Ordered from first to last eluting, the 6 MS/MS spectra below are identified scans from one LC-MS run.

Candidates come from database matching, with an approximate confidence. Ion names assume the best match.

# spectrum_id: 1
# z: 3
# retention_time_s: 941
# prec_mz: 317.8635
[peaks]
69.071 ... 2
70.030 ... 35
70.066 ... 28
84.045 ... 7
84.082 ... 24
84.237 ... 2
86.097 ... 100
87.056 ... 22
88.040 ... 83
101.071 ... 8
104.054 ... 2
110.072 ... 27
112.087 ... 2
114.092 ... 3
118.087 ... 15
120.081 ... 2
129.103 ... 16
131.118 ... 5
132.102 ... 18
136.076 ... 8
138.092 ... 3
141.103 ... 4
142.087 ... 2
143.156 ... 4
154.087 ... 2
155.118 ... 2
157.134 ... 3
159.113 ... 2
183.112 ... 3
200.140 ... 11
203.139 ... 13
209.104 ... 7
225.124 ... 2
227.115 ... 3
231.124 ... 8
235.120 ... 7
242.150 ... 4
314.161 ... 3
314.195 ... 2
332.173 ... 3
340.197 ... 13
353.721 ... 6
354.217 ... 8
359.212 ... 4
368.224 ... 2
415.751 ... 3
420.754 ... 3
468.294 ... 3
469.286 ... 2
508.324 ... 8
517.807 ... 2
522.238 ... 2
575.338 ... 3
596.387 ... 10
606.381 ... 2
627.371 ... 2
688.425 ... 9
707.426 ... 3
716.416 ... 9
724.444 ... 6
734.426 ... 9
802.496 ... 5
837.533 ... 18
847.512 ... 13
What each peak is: 132.102 [y1+ +L] | 203.139 [y2+ +A] | 340.197 [y3+ +H] | 468.294 [y4+ +K] | 596.387 [y5+ +K] | 724.444 [y6+ +Q] | 837.533 [y7+ +L] | 114.092 [y1-H2O+] | 707.426 [y6-NH3+] | 354.217 [y6-NH3++] | 87.056 [a1+] | 200.140 [a2+] | 84.045 [Q-NH3 immonium] | 84.082 [K-NH3 immonium] | 86.097 [L/I immonium] | 101.071 [Q immonium] | 110.072 [H immonium]
Interpretation: NLQKKHAL (very strong)
Chemical formula: C42H74N14O11; From protein: Spectrin alpha chain, non-erythrocytic 1 (SPTAN1, Q13813); Species: Homo sapiens; Neutral mass: 950.569 Da

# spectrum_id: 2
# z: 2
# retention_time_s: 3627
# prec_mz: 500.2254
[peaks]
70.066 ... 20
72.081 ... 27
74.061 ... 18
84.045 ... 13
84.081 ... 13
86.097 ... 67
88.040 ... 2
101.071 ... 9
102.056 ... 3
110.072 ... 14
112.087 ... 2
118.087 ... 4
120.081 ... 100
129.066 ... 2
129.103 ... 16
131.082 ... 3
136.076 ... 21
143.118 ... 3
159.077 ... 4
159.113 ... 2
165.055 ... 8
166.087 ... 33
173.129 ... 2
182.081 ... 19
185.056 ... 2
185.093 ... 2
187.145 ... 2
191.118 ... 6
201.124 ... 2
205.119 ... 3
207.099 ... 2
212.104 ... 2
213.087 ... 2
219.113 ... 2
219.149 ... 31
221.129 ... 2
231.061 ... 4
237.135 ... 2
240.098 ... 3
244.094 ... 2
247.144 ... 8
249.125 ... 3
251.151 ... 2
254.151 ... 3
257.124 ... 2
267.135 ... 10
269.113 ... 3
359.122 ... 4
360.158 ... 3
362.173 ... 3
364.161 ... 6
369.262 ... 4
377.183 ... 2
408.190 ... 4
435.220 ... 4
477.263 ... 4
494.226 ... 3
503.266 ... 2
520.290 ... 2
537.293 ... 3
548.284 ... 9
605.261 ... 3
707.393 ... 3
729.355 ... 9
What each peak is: 166.087 [y1+ +F] | 267.135 [y2+ +T] | 247.144 [b2+ +FV] | 362.173 [b3+ +D] | 605.261 [b5+ +DQ] | 249.125 [y2-H2O+] | 377.183 [y3-H2O+] | 219.149 [a2+] | 359.122 [internal DDQ] | 72.081 [V immonium] | 74.061 [T immonium] | 84.045 [Q-NH3 immonium] | 88.040 [D immonium] | 101.071 [Q immonium] | 120.081 [F immonium]
Interpretation: FVDDQQTF (strong)
Chemical formula: C45H62N10O16; From protein: DNA damage-binding protein 1 (DDB1, Q16531); Species: Homo sapiens; Neutral mass: 998.436 Da

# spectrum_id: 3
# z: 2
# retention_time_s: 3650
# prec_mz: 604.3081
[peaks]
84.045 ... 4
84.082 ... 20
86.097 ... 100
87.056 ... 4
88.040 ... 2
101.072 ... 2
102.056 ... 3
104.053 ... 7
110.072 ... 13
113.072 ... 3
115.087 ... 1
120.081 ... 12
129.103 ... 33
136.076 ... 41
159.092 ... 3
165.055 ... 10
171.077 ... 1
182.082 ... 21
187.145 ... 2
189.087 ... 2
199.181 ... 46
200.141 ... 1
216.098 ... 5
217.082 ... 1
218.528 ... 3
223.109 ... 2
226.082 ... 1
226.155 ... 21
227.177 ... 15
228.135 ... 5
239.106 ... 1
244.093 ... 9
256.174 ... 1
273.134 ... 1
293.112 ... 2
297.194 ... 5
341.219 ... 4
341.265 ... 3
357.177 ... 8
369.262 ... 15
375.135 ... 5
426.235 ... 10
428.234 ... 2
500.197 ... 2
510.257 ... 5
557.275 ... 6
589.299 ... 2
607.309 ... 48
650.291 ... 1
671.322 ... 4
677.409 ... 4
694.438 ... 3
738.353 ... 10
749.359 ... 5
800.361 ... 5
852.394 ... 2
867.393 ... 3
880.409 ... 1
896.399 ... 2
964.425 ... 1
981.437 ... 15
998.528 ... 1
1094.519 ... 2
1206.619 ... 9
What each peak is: 182.082 [y1+ +Y] | 510.257 [y4+ +KAE] | 607.309 [y5+ +P] | 738.353 [y6+ +M] | 867.393 [y7+ +E] | 981.437 [y8+ +N] | 1094.519 [y9+ +L] | 227.177 [b2+ +IL] | 341.219 [b3+ +N] | 293.112 [y2-H2O+] | 589.299 [y5-H2O+] | 199.181 [a2+] | 200.141 [internal KA] | 216.098 [internal NE-CO] | 226.082 [internal NE-H2O] | 226.155 [internal PK] | 228.135 [internal LN] | 244.093 [internal NE] | 297.194 [internal PKA] | 357.177 [internal LNE] | 375.135 [internal NEM] | 426.235 [internal PKAE] | 428.234 [internal MPKA] | 84.045 [E-H2O immonium] | 84.082 [K-NH3 immonium] | 86.097 [L/I immonium] | 87.056 [N immonium] | 102.056 [E immonium] | 104.053 [M immonium] | 136.076 [Y immonium]
Interpretation: ILNEMPKAEY (very strong)
Chemical formula: C54H86N12O17S; From protein: Probable ATP-dependent RNA helicase DDX60 (DDX60, Q8IY21); Species: Homo sapiens; Neutral mass: 1206.602 Da

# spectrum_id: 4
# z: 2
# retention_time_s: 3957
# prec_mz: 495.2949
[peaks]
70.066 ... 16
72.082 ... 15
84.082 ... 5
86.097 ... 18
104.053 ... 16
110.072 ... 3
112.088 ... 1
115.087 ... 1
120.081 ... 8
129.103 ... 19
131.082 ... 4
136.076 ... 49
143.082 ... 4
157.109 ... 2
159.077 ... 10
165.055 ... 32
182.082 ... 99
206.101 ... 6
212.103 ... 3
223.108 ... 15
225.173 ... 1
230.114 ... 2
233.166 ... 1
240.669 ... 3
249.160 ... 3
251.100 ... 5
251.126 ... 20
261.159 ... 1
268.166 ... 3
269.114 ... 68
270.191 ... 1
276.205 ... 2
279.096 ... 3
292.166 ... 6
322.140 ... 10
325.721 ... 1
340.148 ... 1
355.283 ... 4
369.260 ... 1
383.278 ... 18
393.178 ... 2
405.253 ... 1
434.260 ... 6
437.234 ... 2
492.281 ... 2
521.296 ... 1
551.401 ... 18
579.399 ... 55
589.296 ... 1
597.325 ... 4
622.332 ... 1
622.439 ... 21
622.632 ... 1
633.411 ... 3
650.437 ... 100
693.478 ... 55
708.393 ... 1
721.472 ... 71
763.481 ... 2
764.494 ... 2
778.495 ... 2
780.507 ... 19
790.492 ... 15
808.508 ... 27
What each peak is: 182.082 [y1+ +Y] | 269.114 [y2+ +S] | 340.148 [y3+ +A] | 270.191 [b2+ +RI] | 383.278 [b3+ +L] | 240.669 [b4++ +P] | 579.399 [b5+ +V] | 650.437 [b6+ +A] | 325.721 [b6++] | 721.472 [b7+ +A] | 808.508 [b8+ +S] | 251.100 [y2-H2O+] | 322.140 [y3-H2O+] | 393.178 [y4-H2O+] | 589.296 [y6-H2O+] | 633.411 [b6-NH3+] | 790.492 [b8-H2O+] | 355.283 [a3+] | 551.401 [a5+] | 622.439 [a6+] | 693.478 [a7+] | 780.507 [a8+] | 115.087 [internal AA-CO] | 131.082 [internal AS-CO] | 143.082 [internal AA] | 159.077 [internal AS] | 212.103 [internal AAS-H2O] | 230.114 [internal AAS] | 268.166 [internal PVA] | 70.066 [P immonium] | 72.082 [V immonium] | 86.097 [L/I immonium] | 112.088 [R-NH3 immonium] | 136.076 [Y immonium]
Interpretation: RILPVAASY (very strong)
Chemical formula: C46H76N12O12; From protein: Gamma-tubulin complex component 2 (TUBGCP2, Q9BSJ2); Species: Homo sapiens; Neutral mass: 988.575 Da

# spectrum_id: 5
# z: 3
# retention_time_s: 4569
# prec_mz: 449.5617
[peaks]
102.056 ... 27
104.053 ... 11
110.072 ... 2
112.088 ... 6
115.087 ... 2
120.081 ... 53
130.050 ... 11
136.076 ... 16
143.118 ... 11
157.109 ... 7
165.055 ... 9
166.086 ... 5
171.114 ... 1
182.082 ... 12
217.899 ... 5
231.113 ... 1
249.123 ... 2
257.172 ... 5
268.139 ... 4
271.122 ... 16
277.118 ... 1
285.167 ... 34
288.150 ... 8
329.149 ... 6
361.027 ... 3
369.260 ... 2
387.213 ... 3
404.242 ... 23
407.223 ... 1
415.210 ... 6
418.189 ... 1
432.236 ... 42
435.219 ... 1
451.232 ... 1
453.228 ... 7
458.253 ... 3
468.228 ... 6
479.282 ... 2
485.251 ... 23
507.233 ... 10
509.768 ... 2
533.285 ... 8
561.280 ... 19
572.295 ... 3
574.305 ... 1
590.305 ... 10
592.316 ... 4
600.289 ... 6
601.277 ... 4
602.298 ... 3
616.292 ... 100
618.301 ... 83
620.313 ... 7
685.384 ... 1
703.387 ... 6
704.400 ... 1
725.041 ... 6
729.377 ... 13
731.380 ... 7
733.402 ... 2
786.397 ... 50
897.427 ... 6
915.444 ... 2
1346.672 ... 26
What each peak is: 182.082 [y1+ +Y] | 329.149 [y2+ +F] | 485.251 [y3+ +R] | 616.292 [y4+ +M] | 729.377 [y5+ +L] | 786.397 [y6+ +G] | 915.444 [y7+ +E] | 285.167 [b2+ +RQ] | 432.236 [b3+ +F] | 561.280 [b4+ +E] | 618.301 [b5+ +G] | 731.380 [b6+ +L] | 509.768 [b8++ +MR] | 468.228 [y3-NH3+] | 897.427 [y7-H2O+] | 268.139 [b2-NH3+] | 415.210 [b3-NH3+] | 600.289 [b5-H2O+] | 601.277 [b5-NH3+] | 257.172 [a2+] | 404.242 [a3+] | 533.285 [a4+] | 590.305 [a5+] | 703.387 [a6+] | 1346.672 [precursor+] | 143.118 [internal GL-CO] | 171.114 [internal GL] | 249.123 [internal FE-CO] | 277.118 [internal FE] | 288.150 [internal MR] | 435.219 [internal MRF] | 458.253 [internal GLMR] | 102.056 [E immonium] | 104.053 [M immonium] | 112.088 [R-NH3 immonium] | 120.081 [F immonium] | 136.076 [Y immonium]
Interpretation: RQFEGLMRFY (very strong)
Chemical formula: C62H91N17O15S; From protein: Two pore channel protein 1 (TPCN1, Q9ULQ1); Species: Homo sapiens; Neutral mass: 1345.663 Da

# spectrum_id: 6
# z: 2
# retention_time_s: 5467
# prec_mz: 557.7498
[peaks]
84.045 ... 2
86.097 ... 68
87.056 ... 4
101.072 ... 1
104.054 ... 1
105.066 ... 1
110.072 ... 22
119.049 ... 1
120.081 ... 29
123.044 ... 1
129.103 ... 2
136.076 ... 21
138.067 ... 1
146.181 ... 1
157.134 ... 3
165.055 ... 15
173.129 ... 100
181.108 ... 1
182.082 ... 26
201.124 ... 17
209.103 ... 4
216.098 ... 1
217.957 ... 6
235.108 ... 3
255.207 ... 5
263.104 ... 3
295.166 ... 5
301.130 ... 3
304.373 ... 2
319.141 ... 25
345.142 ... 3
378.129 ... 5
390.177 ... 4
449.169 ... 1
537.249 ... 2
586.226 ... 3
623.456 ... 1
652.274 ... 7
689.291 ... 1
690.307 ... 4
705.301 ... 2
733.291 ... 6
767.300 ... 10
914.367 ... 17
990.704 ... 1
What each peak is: 182.082 [y1+ +Y] | 319.141 [y2+ +H] | 390.177 [y3+ +A] | 537.249 [y4+ +F] | 652.274 [y5+ +D] | 767.300 [y6+ +D] | 914.367 [y7+ +F] | 201.124 [b2+ +SI] | 301.130 [y2-H2O+] | 173.129 [a2+] | 181.108 [internal AH-CO] | 209.103 [internal AH] | 235.108 [internal FD-CO] | 263.104 [internal FD] | 378.129 [internal FDD] | 449.169 [internal DDFA] | 86.097 [L/I immonium] | 110.072 [H immonium] | 120.081 [F immonium] | 136.076 [Y immonium]
Interpretation: SIFDDFAHY (very strong)
Chemical formula: C53H67N11O16; Neutral mass: 1113.485 Da

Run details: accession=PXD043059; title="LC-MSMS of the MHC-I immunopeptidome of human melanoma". organism=Homo sapiens. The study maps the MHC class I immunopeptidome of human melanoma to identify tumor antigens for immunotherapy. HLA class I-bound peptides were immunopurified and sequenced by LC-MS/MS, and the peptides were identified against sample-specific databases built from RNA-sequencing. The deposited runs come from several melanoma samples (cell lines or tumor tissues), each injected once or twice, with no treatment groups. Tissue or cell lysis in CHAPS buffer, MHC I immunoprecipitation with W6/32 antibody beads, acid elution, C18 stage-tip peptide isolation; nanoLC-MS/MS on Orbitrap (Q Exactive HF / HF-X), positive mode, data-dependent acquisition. Sample details: extract: MHC class I immunoprecipitated peptides. The samples were not digested with a protease.